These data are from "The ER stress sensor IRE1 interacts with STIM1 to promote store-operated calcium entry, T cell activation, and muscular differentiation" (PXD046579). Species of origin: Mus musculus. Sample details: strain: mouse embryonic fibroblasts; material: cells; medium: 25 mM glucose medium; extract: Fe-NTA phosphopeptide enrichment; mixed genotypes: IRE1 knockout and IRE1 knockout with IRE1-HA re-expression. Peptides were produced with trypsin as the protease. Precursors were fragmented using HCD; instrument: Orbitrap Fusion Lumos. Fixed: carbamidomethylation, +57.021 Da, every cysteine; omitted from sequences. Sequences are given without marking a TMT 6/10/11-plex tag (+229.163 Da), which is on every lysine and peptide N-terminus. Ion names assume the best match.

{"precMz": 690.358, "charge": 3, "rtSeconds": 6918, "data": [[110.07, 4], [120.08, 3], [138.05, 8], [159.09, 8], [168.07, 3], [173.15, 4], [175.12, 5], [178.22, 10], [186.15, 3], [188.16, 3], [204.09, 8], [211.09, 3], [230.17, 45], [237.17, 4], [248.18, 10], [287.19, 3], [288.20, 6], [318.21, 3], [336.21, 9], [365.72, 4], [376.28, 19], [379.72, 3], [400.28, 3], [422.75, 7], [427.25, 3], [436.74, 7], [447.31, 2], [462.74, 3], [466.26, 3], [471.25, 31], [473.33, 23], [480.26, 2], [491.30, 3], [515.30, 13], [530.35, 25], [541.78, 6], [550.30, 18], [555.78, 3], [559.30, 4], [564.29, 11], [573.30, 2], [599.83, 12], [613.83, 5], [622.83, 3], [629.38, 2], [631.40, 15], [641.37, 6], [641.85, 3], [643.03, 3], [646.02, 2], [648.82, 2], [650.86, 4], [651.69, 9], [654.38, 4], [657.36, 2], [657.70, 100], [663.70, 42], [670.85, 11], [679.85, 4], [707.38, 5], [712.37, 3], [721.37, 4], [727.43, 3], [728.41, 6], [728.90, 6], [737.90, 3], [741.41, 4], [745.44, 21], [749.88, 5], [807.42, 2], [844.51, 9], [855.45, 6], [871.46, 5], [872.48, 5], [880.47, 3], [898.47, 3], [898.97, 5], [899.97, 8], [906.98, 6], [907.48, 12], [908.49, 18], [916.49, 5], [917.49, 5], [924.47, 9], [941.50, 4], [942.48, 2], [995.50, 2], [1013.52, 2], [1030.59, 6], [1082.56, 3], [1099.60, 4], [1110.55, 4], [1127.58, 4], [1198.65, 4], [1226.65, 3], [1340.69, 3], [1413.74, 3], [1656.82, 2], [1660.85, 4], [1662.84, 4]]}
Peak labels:
p-H3PO4 3+: 657.70
tag ion: 230.17
b7-H3PO4 2+: 471.25
y3: 530.35
y2: 473.33
y5: 745.44
y1: 376.28
y4: 631.40
b3: 515.30
b8-H3PO4 2+: 564.29
b10-H3PO4 2+: 670.85
y6: 844.51
b4 2+: 336.21
imm(W): 159.09
b6 2+: 436.74
b6-NH3: 855.45
y5-NH3: 728.41
y7: 1030.59
y11-H3PO4 2+: 728.90
b9-H3PO4 2+: 613.83
b6: 872.48
b12-H3PO4 2+: 749.88
b5-NH3: 741.41
b8-H3PO4: 1127.58
b7-H3PO4: 941.50
y2 2+: 237.17
b4-NH3: 654.38
b11-H3PO4 2+: 721.37
b2: 400.28
b5 2+: 379.72
b1: 287.19
b10-H3PO4: 1340.69
b9-H3PO4: 1226.65
y5-H2O: 727.43
Sequence: GLDRSNS(+79.97)WVNTGPK
Conf.: almost certain
Mods: phosphorylation on S7
Molecular formula: C81[13C]8H144N23[15N]2O29P
Theoretical neutral mass: 2068.0508 Da
Explained intensity: 55%
Stretches of unproven order: none